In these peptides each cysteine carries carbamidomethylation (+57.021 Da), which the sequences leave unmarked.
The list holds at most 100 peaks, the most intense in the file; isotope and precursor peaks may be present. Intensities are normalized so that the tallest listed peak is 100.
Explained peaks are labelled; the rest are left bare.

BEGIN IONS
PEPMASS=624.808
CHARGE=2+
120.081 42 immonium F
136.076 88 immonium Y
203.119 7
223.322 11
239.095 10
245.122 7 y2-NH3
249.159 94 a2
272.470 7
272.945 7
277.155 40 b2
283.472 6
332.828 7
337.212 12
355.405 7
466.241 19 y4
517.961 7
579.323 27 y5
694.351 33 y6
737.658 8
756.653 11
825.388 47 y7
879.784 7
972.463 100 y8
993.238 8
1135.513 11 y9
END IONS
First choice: IYFMDLGFSR
Match probability: 99%
Elemental formula: C59H85N13O15S | Monoisotopic mass: 1247.6009 Da | Share of listed intensity explained: 82% | Bonds covered: 6 of 9 | Protein's organism: Nitrososphaera viennensis

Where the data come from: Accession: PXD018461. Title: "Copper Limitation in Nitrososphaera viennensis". The sample under study is from Nitrososphaera viennensis EN76. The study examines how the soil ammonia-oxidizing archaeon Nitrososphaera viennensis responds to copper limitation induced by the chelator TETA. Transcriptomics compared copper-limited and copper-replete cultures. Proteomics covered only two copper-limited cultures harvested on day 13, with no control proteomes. Cleavage enzyme: trypsin. The peptides were measured on Q Exactive Plus. The software merged each recognised isotope cluster into one peak at charge 1.